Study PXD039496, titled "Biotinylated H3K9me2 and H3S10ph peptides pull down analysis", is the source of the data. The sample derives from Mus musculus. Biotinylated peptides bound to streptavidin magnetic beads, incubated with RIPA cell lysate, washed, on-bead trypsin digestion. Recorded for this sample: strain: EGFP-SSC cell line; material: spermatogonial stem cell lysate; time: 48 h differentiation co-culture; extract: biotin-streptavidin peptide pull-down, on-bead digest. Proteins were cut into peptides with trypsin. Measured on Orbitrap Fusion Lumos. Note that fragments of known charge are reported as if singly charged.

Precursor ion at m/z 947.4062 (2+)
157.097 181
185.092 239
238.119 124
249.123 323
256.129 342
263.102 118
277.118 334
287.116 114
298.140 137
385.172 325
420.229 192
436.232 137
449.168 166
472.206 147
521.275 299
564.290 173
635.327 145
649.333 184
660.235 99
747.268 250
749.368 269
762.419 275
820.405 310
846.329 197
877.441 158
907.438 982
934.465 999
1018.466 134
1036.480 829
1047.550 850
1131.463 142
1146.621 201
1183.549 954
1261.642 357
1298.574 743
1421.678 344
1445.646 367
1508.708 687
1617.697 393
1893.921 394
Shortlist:
#1 FEGDFDFESANAQFNR (99%)
Molecular formula: C84H112N22O29
Calculated monoisotopic mass: 1892.7966 Da
Share of listed intensity explained: 47%
Bond coverage: 11 of 15
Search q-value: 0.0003
Neutral mass: 1892.798 Da
Annotated peaks:
157.097 181 ?
185.092 239 ?
238.119 124 ?
249.123 323 a2
256.129 342 ?
263.102 118 int DF
277.118 334 b2
287.116 114 ?
298.140 137 ?
385.172 325 ?
420.229 192 ?
436.232 137 y3
449.168 166 b4
472.206 147 ?
521.275 299 ?
564.290 173 y4
635.327 145 y5
649.333 184 ?
660.235 99 ?
747.268 250 ?
749.368 269 y6
762.419 275 ?
820.405 310 y7
846.329 197 ?
877.441 158 ?
907.438 982 y8
934.465 999 ?
1018.466 134 y9-H2O
1036.480 829 y9
1047.550 850 ?
1131.463 142 ?
1146.621 201 ?
1183.549 954 y10
1261.642 357 ?
1298.574 743 y11
1421.678 344 ?
1445.646 367 y12
1508.708 687 ?
1617.697 393 y14
1893.921 394 ?